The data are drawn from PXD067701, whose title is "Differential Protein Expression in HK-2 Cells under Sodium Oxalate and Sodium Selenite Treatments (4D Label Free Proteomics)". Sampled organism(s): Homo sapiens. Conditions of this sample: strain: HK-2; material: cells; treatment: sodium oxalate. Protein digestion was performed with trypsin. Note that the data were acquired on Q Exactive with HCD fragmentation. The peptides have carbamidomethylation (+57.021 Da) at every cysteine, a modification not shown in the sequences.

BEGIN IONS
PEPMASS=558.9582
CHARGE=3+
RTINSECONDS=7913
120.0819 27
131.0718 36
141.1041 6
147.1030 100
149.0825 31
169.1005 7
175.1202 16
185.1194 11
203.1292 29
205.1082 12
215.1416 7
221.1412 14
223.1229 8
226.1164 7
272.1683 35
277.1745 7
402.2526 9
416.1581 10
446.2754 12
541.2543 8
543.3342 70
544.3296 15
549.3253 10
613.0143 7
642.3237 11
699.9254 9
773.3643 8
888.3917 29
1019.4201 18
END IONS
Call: DYHLIMDMIPAISR
Probability: 0.99
Lower-ranked matches: none found
Mods: none; Formula: C74H119N19O21S2; Backbone bonds with an ion: 8 of 13; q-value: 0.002; Source protein: RNA cytidine acetyltransferase (NAT10, Q9H0A0); Organism: Homo sapiens; Precursor neutral mass: 1673.853 Da; Peptide ends: one end was not made by the enzyme
Matched peaks:
175.1202  y1
446.2754  y4
543.3342  y5
272.1683  y5²⁺
416.1581  b3
642.3237  b5
773.3643  b6
888.3917  b7
1019.4201  b8